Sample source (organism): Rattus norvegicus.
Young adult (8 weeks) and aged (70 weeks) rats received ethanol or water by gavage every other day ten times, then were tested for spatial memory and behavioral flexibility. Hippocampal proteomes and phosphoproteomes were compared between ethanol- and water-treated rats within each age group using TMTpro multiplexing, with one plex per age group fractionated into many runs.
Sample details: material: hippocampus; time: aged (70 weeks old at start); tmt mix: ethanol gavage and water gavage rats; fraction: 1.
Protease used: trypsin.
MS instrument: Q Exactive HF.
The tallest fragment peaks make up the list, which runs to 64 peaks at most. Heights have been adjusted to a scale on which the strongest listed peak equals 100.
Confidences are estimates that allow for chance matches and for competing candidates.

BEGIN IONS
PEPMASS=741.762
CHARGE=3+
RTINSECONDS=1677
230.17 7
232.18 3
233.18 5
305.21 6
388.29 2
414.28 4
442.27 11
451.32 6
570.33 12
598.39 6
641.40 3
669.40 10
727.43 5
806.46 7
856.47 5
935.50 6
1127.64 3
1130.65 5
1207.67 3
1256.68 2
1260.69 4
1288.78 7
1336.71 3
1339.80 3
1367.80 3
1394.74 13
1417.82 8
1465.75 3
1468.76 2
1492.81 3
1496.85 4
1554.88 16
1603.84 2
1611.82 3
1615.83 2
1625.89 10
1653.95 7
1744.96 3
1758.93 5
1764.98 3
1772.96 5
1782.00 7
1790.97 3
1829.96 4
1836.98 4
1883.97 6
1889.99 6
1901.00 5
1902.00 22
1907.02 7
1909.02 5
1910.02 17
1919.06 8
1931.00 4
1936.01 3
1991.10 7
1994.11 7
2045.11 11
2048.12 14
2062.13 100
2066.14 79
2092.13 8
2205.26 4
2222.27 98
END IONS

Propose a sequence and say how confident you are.
(tmtpro)-HQVHEK(tmtpro)EEFK(tmtpro)
Est. probability: 99%
Other contenders: nothing close

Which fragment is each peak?
305.21 cleaved tag | 414.28 a1 | 442.27 b1 | 451.32 y1 | 570.33 b2 | 598.39 y2 | 641.40 a3 | 669.40 b3 | 727.43 y3 | 806.46 b4 | 856.47 y4 | 935.50 b5 | 1288.78 y5 | 1339.80 a6 | 1367.80 b6 | 1417.82 y6 | 1496.85 b7 | 1554.88 y7 | 1625.89 b8 | 1653.95 y8 | 1744.96 a9 | 1764.98 y9-17 | 1772.96 b9 | 1782.00 y9

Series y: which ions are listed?
y1, y2, y3, y4, y5, y6, y7, y8 and y9.